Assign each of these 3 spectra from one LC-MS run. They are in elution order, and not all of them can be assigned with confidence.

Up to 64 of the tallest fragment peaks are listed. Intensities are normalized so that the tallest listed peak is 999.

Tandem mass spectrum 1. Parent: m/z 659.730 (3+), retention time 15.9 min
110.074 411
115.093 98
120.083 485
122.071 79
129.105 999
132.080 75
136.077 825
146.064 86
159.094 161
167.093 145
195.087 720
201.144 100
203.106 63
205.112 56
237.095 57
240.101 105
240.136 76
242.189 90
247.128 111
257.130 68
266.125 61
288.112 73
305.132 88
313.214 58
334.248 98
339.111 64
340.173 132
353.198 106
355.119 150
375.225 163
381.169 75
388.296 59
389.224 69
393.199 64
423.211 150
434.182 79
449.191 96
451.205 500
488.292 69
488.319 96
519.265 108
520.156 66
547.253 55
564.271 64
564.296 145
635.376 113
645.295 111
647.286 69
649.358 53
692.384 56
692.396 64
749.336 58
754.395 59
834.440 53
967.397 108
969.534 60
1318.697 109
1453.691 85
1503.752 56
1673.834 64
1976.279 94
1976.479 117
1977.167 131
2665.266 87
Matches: none found

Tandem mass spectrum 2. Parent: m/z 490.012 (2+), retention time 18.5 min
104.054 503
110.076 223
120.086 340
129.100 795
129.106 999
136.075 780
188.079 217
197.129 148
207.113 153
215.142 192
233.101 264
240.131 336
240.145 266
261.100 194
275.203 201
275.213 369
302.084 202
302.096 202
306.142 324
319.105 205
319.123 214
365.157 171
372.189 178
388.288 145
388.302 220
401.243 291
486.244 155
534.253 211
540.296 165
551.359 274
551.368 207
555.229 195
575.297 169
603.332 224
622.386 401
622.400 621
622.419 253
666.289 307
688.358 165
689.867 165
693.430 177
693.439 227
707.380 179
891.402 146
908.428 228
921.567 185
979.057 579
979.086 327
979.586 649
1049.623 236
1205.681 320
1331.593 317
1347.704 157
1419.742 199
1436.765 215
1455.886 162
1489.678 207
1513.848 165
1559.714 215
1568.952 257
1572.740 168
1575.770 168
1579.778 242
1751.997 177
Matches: no confident match

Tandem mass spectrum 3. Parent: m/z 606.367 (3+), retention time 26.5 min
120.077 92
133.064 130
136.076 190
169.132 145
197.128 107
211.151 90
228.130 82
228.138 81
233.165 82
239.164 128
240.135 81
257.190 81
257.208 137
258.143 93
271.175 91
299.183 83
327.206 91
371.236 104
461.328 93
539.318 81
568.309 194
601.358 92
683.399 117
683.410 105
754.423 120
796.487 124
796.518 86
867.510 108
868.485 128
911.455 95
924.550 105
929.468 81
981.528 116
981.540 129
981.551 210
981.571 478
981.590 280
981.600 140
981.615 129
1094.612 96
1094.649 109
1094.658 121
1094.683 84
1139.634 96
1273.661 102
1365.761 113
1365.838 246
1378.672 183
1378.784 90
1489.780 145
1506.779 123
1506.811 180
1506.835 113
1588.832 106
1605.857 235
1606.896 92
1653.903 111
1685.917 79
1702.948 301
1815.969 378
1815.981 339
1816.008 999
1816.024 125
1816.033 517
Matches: unknown

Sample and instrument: The sample was prepared from Homo sapiens. Conditions of this sample: run type: fraction series; strain: IHW09090; material: HLA-homozygous B lymphoblastoid cells; medium: RPMI with 15% fetal bovine serum and sodium pyruvate; extract: HLA-DQ-bound peptides (SPVL3 antibody affinity eluate); fraction: RP-HPLC fraction 23. Note that the peptides were measured with no protease digestion. Spectra from TripleTOF 5600.